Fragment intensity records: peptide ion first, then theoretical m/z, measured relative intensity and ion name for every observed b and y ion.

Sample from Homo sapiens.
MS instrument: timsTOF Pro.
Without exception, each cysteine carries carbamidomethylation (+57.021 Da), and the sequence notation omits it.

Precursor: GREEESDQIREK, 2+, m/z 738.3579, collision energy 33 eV
[276.155, 74] = y2
[601.258, 38] = b5
[673.399, 100] = y5
[688.290, 45] = b6
[788.426, 77] = y6
[803.317, 36] = b7
[875.458, 91] = y7
[931.375, 16] = b8
[1200.560, 94] = b10
[1329.603, 39] = b11

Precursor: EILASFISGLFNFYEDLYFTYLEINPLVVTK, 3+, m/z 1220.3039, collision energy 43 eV
[243.134, 29] = b2
[248.160, 58] = y2
[347.229, 27] = y3
[356.218, 16] = b3
[427.255, 24] = b4
[446.297, 38] = y4
[514.287, 45] = b5
[563.348, 45] = y10++
[644.879, 71] = y11++
[656.434, 82] = y6
[661.356, 71] = b6
[768.937, 27] = y13++
[770.477, 69] = y7
[774.440, 55] = b7
[850.469, 42] = y14++
[861.472, 32] = b8
[883.561, 100] = y8
[918.493, 50] = b9
[1012.604, 55] = y9
[1029.046, 11] = y17++
[1031.577, 31] = b10
[1125.688, 56] = y10
[1178.646, 29] = b11
[1184.112, 24] = y19++
[1288.751, 22] = y11
[1314.667, 37] = y21++
[1389.799, 19] = y12
[1399.720, 29] = y23++
[1536.867, 14] = y13
[1602.820, 19] = b14
[1616.828, 25] = y27++

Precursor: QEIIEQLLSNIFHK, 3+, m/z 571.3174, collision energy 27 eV
[258.108, 76] = b2
[284.172, 65] = y2
[371.193, 64] = b3
[429.745, 91] = y7++
[431.240, 86] = y3
[484.277, 49] = b4
[486.287, 44] = y8++
[544.324, 43] = y4
[550.317, 48] = y9++
[613.319, 55] = b5
[614.838, 100] = y10++
[658.367, 53] = y5
[671.380, 64] = y11++
[741.378, 48] = b6
[745.399, 91] = y6
[792.443, 32] = y13++
[854.462, 22] = b7
[858.483, 81] = y7
[971.567, 53] = y8
[1099.626, 29] = y9
[1228.668, 9] = y10
[1341.753, 32] = y11

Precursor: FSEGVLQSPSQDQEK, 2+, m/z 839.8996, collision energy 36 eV
[520.240, 100] = b5
[633.324, 73] = b6
[761.383, 29] = b7
[831.384, 80] = y7
[848.415, 54] = b8
[918.416, 20] = y8
[1046.475, 44] = y9
[1159.559, 54] = y10
[1160.558, 9] = b11
[1315.649, 15] = y12

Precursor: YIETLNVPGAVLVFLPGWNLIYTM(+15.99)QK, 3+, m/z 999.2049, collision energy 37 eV
[422.207, 85] = y3
[683.845, 100] = y11++
[912.486, 55] = y7
[1026.529, 25] = y8
[1082.087, 49] = y19++
[1366.682, 52] = y11

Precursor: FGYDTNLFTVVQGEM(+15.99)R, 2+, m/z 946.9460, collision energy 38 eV
[483.187, 65] = b4
[508.218, 22] = y4
[584.235, 63] = b5
[636.277, 38] = y5
[698.278, 11] = b6
[735.345, 100] = y6
[935.461, 35] = y8
[958.430, 19] = b8

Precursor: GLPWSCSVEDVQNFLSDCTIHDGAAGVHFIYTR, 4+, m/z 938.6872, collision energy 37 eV
[268.166, 44] = b3
[418.724, 29] = y6++
[439.230, 5] = y3
[454.245, 42] = b4
[468.259, 19] = y7++
[496.769, 31] = y8++
[532.288, 21] = y9++
[541.277, 100] = b5
[552.314, 34] = y4
[596.317, 29] = y11++
[653.831, 23] = y12++
[699.382, 25] = y5
[701.308, 6] = b6
[722.360, 20] = y13++
[778.902, 47] = y14++
[788.340, 26] = b7
[829.426, 16] = y15++
[836.441, 12] = y6
[887.408, 24] = b8
[909.441, 47] = y16++
[935.510, 16] = y7
[966.955, 23] = y17++
[992.531, 21] = y8
[1010.471, 44] = y18++
[1016.451, 22] = b9
[1063.568, 5] = y9
[1067.013, 29] = y19++
[1131.478, 22] = b10
[1134.605, 10] = y10
[1140.547, 19] = y20++
[1191.627, 12] = y11
[1197.568, 25] = y21++
[1230.546, 2] = b11
[1261.598, 23] = y22++
[1306.654, 15] = y12
[1311.132, 15] = y23++
[1358.604, 10] = b12
[1368.645, 11] = y24++
[1433.167, 13] = y25++
[1443.713, 9] = y13
[1472.647, 5] = b13
[1526.217, 36] = y27++

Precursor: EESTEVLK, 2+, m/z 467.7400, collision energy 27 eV
[260.197, 46] = y2
[359.265, 36] = y3
[447.172, 43] = b4
[488.308, 63] = y4
[576.215, 18] = b5
[589.356, 18] = y5
[676.388, 100] = y6
[805.430, 42] = y7

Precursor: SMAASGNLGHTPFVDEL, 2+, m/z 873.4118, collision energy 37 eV
[219.080, 38] = b2
[290.117, 54] = b3
[361.154, 46] = b4
[376.171, 100] = y3
[448.186, 74] = b5
[475.240, 55] = y4
[505.208, 51] = b6
[619.250, 56] = b7
[622.308, 23] = y5
[719.361, 45] = y6
[732.334, 38] = b8
[789.356, 26] = b9
[820.409, 27] = y7
[926.415, 17] = b10
[957.468, 22] = y8
[1014.489, 32] = y9
[1027.463, 29] = b11
[1124.515, 32] = b12
[1127.573, 16] = y10
[1271.584, 27] = b13
[1298.638, 4] = y12
[1370.652, 45] = b14
[1385.670, 20] = y13
[1456.707, 23] = y14

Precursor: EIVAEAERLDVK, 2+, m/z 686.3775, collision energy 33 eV
[243.134, 100] = b2
[246.181, 95] = y2
[474.292, 27] = y4
[542.282, 63] = b5
[613.319, 38] = b6
[630.393, 52] = y5
[759.436, 54] = y6
[830.473, 39] = y7
[898.463, 38] = b8
[959.516, 64] = y8
[1011.547, 34] = b9
[1030.553, 42] = y9
[1126.574, 35] = b10
[1129.621, 23] = y10
[1225.642, 7] = b11

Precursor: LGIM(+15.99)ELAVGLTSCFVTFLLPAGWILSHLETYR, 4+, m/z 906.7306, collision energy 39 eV
[284.197, 46] = b3
[341.182, 16] = y5++
[409.711, 49] = y6++
[439.230, 41] = y3
[509.769, 53] = y8++
[560.275, 48] = b5
[566.311, 61] = y9++
[568.273, 39] = y4
[673.359, 29] = b6
[681.357, 45] = y5
[687.862, 57] = y11++
[723.380, 64] = y12++
[744.396, 100] = b7
[771.907, 94] = y13++
[818.416, 44] = y6
[828.449, 43] = y14++
[843.464, 40] = b8
[884.991, 68] = y15++
[900.486, 77] = b9
[905.448, 36] = y7
[958.525, 36] = y16++
[1009.049, 96] = y17++
[1013.570, 29] = b10
[1018.532, 42] = y8
[1058.583, 5] = y18++
[1114.618, 25] = b11
[1131.616, 5] = y9
[1132.117, 60] = y19++
[1212.133, 35] = y20++
[1317.695, 27] = y10
[1374.716, 27] = y11
[1542.806, 31] = y13